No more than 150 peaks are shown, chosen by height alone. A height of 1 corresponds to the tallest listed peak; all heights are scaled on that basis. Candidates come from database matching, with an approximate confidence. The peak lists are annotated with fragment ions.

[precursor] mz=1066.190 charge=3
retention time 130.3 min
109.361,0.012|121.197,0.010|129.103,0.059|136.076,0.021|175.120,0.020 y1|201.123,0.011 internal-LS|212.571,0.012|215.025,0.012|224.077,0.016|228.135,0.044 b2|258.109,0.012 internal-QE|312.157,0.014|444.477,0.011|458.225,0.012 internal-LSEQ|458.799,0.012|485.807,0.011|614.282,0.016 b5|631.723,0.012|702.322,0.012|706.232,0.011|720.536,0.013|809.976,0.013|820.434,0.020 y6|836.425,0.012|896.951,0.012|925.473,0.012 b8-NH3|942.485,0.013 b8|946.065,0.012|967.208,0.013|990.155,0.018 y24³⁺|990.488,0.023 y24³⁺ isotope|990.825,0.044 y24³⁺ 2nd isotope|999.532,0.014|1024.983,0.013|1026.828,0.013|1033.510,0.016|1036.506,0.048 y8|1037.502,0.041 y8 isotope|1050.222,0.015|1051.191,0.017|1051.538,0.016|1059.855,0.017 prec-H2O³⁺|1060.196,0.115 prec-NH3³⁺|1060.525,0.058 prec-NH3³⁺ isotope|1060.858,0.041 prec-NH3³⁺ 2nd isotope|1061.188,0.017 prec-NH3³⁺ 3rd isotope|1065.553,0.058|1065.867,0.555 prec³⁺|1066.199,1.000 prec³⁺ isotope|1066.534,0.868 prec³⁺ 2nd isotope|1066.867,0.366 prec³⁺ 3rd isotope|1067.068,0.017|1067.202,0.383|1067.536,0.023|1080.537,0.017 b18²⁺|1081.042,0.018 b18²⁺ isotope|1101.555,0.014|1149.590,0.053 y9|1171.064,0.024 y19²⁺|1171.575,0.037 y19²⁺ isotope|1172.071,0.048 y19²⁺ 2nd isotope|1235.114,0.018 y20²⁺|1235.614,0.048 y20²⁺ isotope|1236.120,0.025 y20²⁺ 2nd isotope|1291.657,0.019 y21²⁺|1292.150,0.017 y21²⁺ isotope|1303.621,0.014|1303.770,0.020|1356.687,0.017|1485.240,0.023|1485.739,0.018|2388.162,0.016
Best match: VQEQELKSEFEQNLSEKLSEQELQFR via the M+1 peak (confidence 0.60); alternatively VQEQELKSEFEQN(deam)LSEKLSEQELQFR (confidence 0.15); alternatively VQEQELKSEFEQ(deam)NLSEKLSEQELQFR (confidence 0.15); alternatively something unlisted (confidence 0.10)
Source protein: MICOS complex subunit MIC60 (IMMT, Q16891)
Protein positions: 500-525
Protein's organism: Homo sapiens

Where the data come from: Sample origin: Homo sapiens. The sample: strain: K562; material: nuclear fraction; extract: total protein; method: nanoLC-MS/MS Q Exactive Plus, data-dependent. Enzyme used for proteolysis: trypsin. These are HCD spectra.